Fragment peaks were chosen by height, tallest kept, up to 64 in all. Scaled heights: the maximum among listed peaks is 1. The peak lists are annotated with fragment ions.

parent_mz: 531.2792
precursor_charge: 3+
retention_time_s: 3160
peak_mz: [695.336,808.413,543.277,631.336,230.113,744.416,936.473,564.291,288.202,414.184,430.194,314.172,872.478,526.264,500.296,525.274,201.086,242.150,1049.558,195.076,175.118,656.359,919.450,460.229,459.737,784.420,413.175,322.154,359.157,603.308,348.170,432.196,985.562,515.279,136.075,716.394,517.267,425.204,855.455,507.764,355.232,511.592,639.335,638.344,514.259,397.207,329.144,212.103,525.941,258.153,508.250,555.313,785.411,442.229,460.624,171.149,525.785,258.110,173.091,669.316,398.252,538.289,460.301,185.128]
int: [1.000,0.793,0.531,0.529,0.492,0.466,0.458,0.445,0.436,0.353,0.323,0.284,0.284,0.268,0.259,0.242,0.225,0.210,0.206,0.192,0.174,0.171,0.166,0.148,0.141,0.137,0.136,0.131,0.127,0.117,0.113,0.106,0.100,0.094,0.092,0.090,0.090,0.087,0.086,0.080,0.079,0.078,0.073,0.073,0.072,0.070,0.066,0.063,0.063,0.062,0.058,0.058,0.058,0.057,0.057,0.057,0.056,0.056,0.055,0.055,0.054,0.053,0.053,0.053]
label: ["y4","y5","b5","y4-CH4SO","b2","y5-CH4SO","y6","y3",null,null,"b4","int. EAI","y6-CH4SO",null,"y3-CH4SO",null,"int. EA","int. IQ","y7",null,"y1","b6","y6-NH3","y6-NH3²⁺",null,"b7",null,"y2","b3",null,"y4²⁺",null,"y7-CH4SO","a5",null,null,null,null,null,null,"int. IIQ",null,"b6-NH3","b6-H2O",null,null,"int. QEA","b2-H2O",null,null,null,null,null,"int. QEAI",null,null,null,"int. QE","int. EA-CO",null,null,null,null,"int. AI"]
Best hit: TQEAIIQIMK(gg)M(ox)R
How sure: high
Modified residues: a diglycine remnant of ubiquitin on K10 and oxidation on M11
Calculated mass: 1590.8222 Da
Error: -4.0 ppm
Bonds covered: 10 of 11
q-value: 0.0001
Protein match: Cullin-5 (Cul5, Q9D5V5)
Species: Mus musculus
Observed mass: 1590.816 Da
Order not shown by the fragments: T1-Q2

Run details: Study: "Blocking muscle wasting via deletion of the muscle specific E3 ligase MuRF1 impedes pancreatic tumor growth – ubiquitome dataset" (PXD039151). The biological material was derived from Mus musculus. Sample details: material: tibialis anterior muscle (pooled); extract: diGly (K-ε-GG) ubiquitin remnant peptide enrichment. Proteins were cut into peptides with trypsin. Instrument: Orbitrap Fusion Lumos (fragmentation by HCD).